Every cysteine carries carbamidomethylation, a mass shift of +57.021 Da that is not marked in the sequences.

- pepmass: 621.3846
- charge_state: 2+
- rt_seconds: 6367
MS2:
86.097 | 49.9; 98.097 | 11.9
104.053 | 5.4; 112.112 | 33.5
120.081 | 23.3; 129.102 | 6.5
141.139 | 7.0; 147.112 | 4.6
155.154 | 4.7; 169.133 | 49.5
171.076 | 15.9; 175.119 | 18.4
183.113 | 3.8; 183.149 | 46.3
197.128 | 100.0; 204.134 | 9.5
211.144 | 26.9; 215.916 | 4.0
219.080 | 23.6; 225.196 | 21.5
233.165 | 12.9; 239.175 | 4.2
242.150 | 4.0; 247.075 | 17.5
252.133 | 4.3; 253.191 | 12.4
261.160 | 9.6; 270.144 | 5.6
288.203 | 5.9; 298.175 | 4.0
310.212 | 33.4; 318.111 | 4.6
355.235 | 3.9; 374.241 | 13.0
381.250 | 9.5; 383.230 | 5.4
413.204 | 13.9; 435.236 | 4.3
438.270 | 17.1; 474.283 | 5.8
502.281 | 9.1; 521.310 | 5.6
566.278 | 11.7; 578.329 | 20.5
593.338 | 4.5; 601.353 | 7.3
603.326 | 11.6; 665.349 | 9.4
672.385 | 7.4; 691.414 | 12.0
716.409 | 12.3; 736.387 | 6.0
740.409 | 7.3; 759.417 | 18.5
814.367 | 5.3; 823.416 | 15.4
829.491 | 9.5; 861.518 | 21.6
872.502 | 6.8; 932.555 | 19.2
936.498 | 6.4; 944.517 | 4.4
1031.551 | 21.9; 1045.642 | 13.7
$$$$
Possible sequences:
* [Delta:H(2)C(2)]-VALAGLLGFGLGK 85%
Error: +0.2 ppm | Explained intensity: 46% | Cleavages seen: 10 of 12 | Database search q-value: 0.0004 | Source protein: OCIA domain-containing protein 2 (Ociad2, Q9D8W7) | Location: 87-99 | Order not fixed by the main ion series: V1-A2, G10-L11
What each peak is: 86.097 -> Imm-L/I, 98.097 -> a1, 120.081 -> Imm-F, 129.102 -> y1-H2O, 147.112 -> y1, 169.133 -> a2, 197.128 -> b2, 204.134 -> y2, 242.150 -> internal LAG, 310.212 -> b3, 355.235 -> internal LAGL, 374.241 -> y4, 381.250 -> b4, 438.270 -> b5, 521.310 -> y5, 578.329 -> y6, 691.414 -> y7, 861.518 -> y9, 932.555 -> y10, 1045.642 -> y11

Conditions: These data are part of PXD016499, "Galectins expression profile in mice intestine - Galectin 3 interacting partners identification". Origin (species): Mus musculus. The sample: strain: C57BL/6; material: jejunum enterocytes. Proteolysis was carried out with trypsin. Fragmentation | HCD.